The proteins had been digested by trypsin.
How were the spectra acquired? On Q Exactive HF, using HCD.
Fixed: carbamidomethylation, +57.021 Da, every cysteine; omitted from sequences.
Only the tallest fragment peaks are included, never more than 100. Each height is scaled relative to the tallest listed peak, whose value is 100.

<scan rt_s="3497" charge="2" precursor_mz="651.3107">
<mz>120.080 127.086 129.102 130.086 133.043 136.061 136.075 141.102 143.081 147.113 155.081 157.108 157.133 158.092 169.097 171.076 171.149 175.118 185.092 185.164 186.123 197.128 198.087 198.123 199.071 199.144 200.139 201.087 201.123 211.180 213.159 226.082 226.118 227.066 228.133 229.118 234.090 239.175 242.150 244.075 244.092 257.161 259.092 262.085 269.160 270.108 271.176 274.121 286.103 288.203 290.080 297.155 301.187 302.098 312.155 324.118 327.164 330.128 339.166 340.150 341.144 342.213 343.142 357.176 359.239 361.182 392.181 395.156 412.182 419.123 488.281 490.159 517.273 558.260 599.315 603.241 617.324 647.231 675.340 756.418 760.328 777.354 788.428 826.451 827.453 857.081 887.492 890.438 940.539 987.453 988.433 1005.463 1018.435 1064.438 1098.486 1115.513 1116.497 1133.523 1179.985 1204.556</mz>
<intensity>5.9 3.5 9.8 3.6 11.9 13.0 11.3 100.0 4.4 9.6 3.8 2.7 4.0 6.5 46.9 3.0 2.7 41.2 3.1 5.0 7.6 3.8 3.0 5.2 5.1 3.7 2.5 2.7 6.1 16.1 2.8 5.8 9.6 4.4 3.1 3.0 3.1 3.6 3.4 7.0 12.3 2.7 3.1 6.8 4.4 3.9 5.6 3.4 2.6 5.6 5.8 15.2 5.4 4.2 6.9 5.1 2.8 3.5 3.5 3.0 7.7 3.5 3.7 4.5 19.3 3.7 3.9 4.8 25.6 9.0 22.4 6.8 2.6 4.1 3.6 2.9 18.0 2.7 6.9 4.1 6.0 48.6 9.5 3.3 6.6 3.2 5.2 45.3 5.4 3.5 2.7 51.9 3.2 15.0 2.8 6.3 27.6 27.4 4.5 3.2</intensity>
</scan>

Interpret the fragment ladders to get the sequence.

Charge 2+ and m/z 651.3107 put the neutral mass of the precursor at 1300.607 Da.

y ladder from the C-terminus, baseline water + proton = 19.018:
y1 175.118: +156.100 = R
y2 288.203: +113.085 = L/I
y3 359.239: +71.036 = A
y4 488.281: +129.042 = E
y5 617.324: +129.043 = E
y6 777.354: +160.030 = C(+57.02)
y7 890.438: +113.084 = L/I
y8 1005.463: +115.025 = D
y9 1133.523: +128.060 = Q
y10 1204.556: +71.033 = A
Delta (MH+ - last y): 97.06 = a gap consistent with P

b series, reading in from the N-terminus, initial value a proton (1.007):
b2 169.097: +168.090 = a gap that fits A + P (order open)
b3 297.155: +128.058 = Q
b4 412.182: +115.027 = D

Result: <gap 97.06>AQDLCEEALR, incomplete where a mass is shown. I and L are not distinguished.

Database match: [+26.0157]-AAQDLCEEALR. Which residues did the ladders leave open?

[+26.0157]-A accounts for the 97.06 gap (calc. 97.053).
Its calculated mass is 1300.608 Da, and the precursor gives 1300.607.

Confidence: 85%
Ions assigned: 175.118: y1; 288.203: y2; 359.239: y3; 488.281: y4; 617.324: y5; 777.354: y6; 890.438: y7; 1005.463: y8; 1133.523: y9; 1204.556: y10; 169.097: b2; 297.155: b3; 412.182: b4; 157.108: y1-H2O; 158.092: y1-NH3; 271.176: y2-NH3; 342.213: y3-NH3; 599.315: y5-H2O; 760.328: y6-NH3; 987.453: y8-H2O; 988.433: y8-NH3; 1115.513: y9-H2O; 1116.497: y9-NH3; 558.260: y9-H2O 2+; 395.156: b4-NH3; 141.102: a2; 269.160: a3; 201.087: internal-EA; 201.123: internal-DL-CO; 229.118: internal-DL; 244.092: internal-QD; 259.092: internal-EE; 262.085: internal-CE-CO; 274.121: internal-LC; 290.080: internal-CE; 330.128: internal-EEA; 357.176: internal-QDL; 419.123: internal-CEE; 490.159: internal-CEEA; 133.043: imm C(cam)